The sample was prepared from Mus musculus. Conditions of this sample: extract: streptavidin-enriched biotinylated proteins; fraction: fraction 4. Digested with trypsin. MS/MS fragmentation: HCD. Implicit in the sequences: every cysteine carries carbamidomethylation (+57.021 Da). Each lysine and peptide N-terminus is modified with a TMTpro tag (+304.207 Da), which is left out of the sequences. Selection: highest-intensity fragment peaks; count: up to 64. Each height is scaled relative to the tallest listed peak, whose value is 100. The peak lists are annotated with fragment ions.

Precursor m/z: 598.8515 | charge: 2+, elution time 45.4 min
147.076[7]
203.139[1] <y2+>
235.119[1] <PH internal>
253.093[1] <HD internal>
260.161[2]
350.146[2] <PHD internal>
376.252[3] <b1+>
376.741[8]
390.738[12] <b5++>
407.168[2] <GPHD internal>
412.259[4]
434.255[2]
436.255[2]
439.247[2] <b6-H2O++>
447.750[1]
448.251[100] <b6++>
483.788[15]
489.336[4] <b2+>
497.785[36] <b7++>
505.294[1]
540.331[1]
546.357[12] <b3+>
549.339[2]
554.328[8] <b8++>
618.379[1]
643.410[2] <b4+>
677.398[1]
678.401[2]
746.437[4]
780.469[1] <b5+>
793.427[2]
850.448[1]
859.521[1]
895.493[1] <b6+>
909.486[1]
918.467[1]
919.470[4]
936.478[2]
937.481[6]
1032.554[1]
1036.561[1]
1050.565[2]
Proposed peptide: AIGPHDVLA
How sure: 0.99
Modified residues: only the fixed ones
Theoretical neutral mass: 1195.6886 Da
Species: Mus musculus
Peptide ends: one end was not made by the enzyme